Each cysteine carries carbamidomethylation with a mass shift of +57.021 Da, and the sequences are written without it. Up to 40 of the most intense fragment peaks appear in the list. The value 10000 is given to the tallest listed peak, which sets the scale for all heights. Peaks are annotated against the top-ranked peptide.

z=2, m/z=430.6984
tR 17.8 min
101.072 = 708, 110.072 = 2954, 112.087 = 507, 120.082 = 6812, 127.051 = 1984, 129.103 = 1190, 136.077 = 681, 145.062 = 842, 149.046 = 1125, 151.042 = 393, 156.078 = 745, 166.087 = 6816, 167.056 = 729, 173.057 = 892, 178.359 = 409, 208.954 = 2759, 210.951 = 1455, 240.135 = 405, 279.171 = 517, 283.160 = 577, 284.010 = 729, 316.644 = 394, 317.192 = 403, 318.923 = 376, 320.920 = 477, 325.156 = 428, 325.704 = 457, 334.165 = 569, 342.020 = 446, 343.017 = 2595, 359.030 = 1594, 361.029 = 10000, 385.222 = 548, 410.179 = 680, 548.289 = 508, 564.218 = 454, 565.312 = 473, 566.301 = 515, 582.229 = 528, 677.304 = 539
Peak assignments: 166.087 y1 | 279.171 y2 | 173.057 b2 | 582.229 b6 | 564.218 b6-H2O | 677.304 b7-H2O | 145.062 a2 | 410.179 GNHT internal | 110.072 Imm-H | 120.082 Imm-F
Sequences that fit: {"GDGNHTLF": 0.40}
Observed mass: 859.382 Da

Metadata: In terms of species, the sample is from Homo sapiens. Experimental condition: material: sperm; extract: acid-extracted protamines, gel bands of protamine 1 and 2. Cleavage enzyme: chymotrypsin. The experiment used Orbitrap Fusion Lumos as its mass spectrometer.